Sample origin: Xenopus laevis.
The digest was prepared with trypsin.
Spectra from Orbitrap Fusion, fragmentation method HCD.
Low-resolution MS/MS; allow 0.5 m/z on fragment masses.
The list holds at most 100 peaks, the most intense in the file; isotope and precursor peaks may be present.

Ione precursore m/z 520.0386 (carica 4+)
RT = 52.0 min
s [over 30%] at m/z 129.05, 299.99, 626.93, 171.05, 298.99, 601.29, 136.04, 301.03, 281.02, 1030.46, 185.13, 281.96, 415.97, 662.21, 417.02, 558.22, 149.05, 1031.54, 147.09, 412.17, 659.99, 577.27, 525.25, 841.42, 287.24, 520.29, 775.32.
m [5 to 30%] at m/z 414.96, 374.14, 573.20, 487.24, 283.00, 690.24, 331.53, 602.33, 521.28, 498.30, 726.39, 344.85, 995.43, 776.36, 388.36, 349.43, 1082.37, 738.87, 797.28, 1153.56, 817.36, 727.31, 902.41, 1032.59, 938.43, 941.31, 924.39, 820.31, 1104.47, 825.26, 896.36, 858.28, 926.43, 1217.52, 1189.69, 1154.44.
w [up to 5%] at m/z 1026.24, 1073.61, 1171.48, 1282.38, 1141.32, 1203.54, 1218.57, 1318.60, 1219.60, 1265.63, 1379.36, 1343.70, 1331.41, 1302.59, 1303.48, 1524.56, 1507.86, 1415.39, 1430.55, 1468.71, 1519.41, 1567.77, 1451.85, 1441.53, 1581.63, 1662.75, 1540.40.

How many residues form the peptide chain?
Peptide length = 19 residues.

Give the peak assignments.
y1 +K 147.09
y4 +GHA 412.17
y5 +I 525.25
y6 +H 662.21
y7 +L 775.32
y7++ 388.36
y8 +Y 938.43
y11 +ASG 1153.56
y11++ 577.27
y13++ +PE 690.24
y14++ +P 738.87
y17+++ +VRF 626.93
y18+++ +V 659.99
b5 601.29
b8 +PPE 924.39
b12 1302.59
y1-H2O 129.05
a2 171.05
y9++ or b9++ 498.30
y9 or b9 995.43
Imm-Y 136.04
b5 M+1 602.33
y7 M+1 776.36
y11 M+1 1154.44
b12 M+1 1303.48

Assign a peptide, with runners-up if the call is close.
VVVRFPPEASGYLHIGHAK
Probability: 0.99

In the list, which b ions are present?
b5, b8 and b12.